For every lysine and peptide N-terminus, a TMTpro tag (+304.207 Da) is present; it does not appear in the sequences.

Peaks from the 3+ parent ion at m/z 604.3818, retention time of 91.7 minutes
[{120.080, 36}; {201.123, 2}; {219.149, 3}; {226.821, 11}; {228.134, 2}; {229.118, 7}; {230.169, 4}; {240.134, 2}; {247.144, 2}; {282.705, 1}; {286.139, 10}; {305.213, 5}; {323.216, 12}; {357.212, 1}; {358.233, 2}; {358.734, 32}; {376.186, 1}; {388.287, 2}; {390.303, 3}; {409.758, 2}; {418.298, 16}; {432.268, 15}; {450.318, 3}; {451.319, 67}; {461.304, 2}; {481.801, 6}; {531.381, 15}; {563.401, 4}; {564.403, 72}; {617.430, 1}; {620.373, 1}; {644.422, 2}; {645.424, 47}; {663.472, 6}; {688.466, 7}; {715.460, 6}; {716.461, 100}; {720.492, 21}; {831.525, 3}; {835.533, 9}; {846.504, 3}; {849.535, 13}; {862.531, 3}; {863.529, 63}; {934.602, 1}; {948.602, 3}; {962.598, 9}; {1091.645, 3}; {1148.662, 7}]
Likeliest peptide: LINAFVEGVIK
Confidence: 0.99
Monoisotopic mass: 1810.1214 Da; Matched intensity: 83%; From protein: Putative chemotaxis protein CheX (cheX, Q6MM24); Precursor neutral mass: 1810.124 Da; Order taken from the database: none
Ion assignments:
716.461,b4
564.403,y2
451.319,y1
863.529,b5
645.424,b3
120.080,immonium F
720.492,y4
418.298,b1
531.381,b2
849.535,y5
286.139,int VEG
962.598,b6
835.533,a5
1148.662,b8
688.466,a4
229.118,int VE
663.472,y3
305.213,cleaved tag
831.525,y5-H2O
390.303,a1
948.602,y6
1091.645,b7
846.504,b5-NH3
219.149,int FV-CO
228.134,int IN
201.123,int VE-CO
247.144,int FV
282.705,y2(2+)
934.602,a6
376.186,int FVE
617.430,a3

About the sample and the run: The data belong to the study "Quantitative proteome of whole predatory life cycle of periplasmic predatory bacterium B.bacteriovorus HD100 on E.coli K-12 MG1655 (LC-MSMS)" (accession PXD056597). The sample analysed here came from Bdellovibrio bacteriovorus HD100. Sample conditions: strain: HD100 and K-12 MG1655; material: cell pellet; genotype: wild type; medium: Ca/HEPES buffer. Protease used: trypsin. Mass spectrometer used: Orbitrap Fusion Lumos.